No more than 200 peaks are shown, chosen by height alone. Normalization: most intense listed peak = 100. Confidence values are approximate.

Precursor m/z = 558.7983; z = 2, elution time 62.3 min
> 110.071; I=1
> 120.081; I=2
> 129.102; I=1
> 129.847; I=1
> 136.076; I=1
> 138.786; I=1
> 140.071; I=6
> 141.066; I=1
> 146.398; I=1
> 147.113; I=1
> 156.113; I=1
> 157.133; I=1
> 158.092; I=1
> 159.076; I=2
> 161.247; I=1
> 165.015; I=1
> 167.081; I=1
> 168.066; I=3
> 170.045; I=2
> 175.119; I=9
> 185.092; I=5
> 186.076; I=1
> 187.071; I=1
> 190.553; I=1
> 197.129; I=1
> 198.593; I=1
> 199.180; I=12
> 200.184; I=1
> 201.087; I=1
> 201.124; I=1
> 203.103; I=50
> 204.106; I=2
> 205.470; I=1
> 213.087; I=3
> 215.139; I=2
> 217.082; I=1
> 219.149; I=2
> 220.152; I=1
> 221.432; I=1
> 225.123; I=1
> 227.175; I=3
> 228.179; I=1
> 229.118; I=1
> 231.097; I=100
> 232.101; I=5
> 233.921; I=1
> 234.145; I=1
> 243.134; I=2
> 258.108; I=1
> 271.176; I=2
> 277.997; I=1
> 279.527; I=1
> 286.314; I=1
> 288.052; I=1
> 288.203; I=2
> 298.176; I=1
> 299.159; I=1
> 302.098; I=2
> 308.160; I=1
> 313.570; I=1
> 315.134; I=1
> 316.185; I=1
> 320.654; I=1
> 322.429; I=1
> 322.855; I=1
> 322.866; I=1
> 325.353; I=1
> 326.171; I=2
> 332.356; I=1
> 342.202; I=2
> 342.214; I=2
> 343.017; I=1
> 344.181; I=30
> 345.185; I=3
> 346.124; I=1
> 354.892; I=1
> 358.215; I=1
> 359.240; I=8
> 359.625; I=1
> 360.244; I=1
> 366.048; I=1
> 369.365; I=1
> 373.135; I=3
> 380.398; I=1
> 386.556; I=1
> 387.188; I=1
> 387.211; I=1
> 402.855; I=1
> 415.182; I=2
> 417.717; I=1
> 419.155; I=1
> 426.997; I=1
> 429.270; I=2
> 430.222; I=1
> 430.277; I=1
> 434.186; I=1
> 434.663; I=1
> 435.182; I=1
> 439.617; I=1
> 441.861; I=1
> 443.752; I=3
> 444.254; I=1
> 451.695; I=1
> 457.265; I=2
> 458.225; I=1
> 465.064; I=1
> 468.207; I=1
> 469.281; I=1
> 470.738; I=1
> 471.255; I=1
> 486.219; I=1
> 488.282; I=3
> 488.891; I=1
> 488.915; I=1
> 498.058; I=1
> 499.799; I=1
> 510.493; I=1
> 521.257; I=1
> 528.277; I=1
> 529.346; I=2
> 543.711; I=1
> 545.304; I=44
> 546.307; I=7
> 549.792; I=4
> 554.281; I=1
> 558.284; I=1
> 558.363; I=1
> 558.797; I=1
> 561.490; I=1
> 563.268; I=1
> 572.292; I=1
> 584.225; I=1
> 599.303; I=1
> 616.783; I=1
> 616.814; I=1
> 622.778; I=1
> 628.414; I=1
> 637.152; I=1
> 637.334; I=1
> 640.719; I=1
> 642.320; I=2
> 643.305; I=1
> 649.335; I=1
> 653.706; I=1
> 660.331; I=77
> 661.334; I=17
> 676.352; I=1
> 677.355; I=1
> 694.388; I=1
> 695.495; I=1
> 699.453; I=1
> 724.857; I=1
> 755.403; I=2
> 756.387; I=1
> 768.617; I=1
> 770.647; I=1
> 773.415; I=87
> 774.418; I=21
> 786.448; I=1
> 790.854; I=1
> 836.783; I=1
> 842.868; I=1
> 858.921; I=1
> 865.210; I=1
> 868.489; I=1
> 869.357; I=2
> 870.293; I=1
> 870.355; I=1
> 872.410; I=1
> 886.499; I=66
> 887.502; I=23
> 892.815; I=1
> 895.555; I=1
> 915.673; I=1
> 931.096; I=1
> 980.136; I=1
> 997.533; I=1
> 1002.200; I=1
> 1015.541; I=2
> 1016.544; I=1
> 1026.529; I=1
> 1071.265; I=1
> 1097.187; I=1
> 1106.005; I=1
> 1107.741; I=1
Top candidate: TEIIDGEALR [99%]
Modified residues: none; Elemental formula: C47H81N13O18; Calculated mass: 1115.5823 Da; Matched intensity: 87%; Source protein: Phosphoglycerate dehydrogenase (CHLRE_07g344400v5, A0A2K3DKV5); Location: 325-334; Observed mass: 1115.582 Da
Peaks accounted for: b2 231.10, y7 773.42, y6 660.33, y8 886.50, a2 203.10, y5 545.30, b3 344.18, y8 13C 887.50, y7 13C 774.42, y6 13C 661.33, int(II-CO) 199.18, y1 175.12, y3 359.24, y5 13C 546.31, b2 13C 232.10, prec-H2O²⁺ 549.79, int(II) 227.18, y8²⁺ 443.75, y4 488.28, b2-H2O 213.09, b3 13C 345.19, int(DGEA) 373.14, int(IID) 342.20, b3-H2O 326.17, int(EI-CO) 215.14, a4 429.27, y2-NH3 271.18, a2 13C 204.11, y9 1015.54, int(GE-CO) 159.08, y2 288.20, b4 457.27, y6-H2O 642.32, int(EI) 243.13, y7-H2O 755.40, int(IDGE) 415.18, y3-NH3 342.21, int(DGE) 302.10, y9-H2O 997.53, b5 572.29, y7²⁺ 387.21, y6-NH3 643.31, prec²⁺ 558.80, y5-NH3 528.28, a4 13C 430.28, int(GEA) 258.11, b5-H2O 554.28, y8²⁺ 13C 444.25, y8-H2O 868.49, int(II-CO) 13C 200.18, y9 13C 1016.54, y7-NH3 756.39, y1-NH3 158.09, int(GE) 187.07, int(ID) 229.12, y3 13C 360.24, int(ID-CO) 201.12, a3 316.19, int(II) 13C 228.18, y4-NH3 471.26, int(EA) 201.09, int(EI-H2O) 225.12

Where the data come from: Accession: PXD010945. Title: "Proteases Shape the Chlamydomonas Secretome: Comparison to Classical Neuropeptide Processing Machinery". The sample originates from Chlamydomonas reinhardtii. Conditions of this sample: material: soluble secretome of mating gametes; extract: SDS-PAGE gel slice, tryptic digest. The proteins were cleaved with trypsin. The spectra were recorded on Orbitrap Fusion.